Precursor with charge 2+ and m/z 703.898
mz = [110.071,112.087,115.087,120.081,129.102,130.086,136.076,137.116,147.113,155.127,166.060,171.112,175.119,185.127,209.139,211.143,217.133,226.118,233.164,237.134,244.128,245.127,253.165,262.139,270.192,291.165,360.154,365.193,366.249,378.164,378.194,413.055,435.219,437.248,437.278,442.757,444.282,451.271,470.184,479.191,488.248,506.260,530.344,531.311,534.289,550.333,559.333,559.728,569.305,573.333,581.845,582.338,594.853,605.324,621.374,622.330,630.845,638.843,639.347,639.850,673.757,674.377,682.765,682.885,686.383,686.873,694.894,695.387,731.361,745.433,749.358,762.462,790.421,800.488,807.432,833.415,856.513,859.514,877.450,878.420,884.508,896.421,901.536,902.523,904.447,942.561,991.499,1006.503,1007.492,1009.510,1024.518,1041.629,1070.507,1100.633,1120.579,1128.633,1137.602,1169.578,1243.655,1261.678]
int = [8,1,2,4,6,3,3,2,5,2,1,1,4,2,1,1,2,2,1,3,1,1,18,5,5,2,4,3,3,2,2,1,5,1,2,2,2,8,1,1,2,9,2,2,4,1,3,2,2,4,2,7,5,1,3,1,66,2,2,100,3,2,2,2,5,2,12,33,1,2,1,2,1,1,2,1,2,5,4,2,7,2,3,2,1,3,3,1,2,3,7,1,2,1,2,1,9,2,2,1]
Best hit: LRIFSQRPFDK (prob. 99%)
Modifications: none
Molecular formula: C65H103N19O16
Explained intensity: 50%
From protein: CCAAT/enhancer-binding protein zeta (CEBPZ, Q03701)
Location: 304-314
Taxon: Homo sapiens
Order not fixed by the main ion series: L1-R2, P8-F9
Fragment assignments: imm(R-NH3) = 112.087, imm(F) = 120.081, y1-H2O = 129.102, y1-NH3 = 130.086, y1 = 147.113, PF-CO internal = 217.133, y2-H2O = 244.128, PF internal = 245.127, b2-NH3 = 253.165, y2 = 262.139, b2 = 270.192, PFD internal = 360.154, b3-NH3 = 366.249, b7-NH3(2+) = 442.757, b7(2+) = 451.271, y4-H2O = 488.248, y4 = 506.260, b4 = 530.344, y9(2+) = 569.305, b9(2+) = 573.333, b10-NH3(2+) = 622.330, b10(2+) = 630.845, y10-NH3(2+) = 638.843, y10-NH3(2+) 13C = 639.347, prec-H2O(2+) = 694.894, prec-NH3(2+) = 695.387, b6 = 745.433, y6 = 790.421, y7 = 877.450, b7-NH3 = 884.508, b7 = 901.536, y8-H2O = 1006.503, y8-NH3 = 1007.492, y8 = 1024.518, y9-NH3 = 1120.579, b9-NH3 = 1128.633, y9 = 1137.602, b10-NH3 = 1243.655

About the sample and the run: Sample species: Homo sapiens. Sample conditions: strain: HEK293; material: cells; extract: total proteome; method: SILAC labelling; fraction: 14. Enzymatic digestion was performed using trypsin. Fragmented by HCD.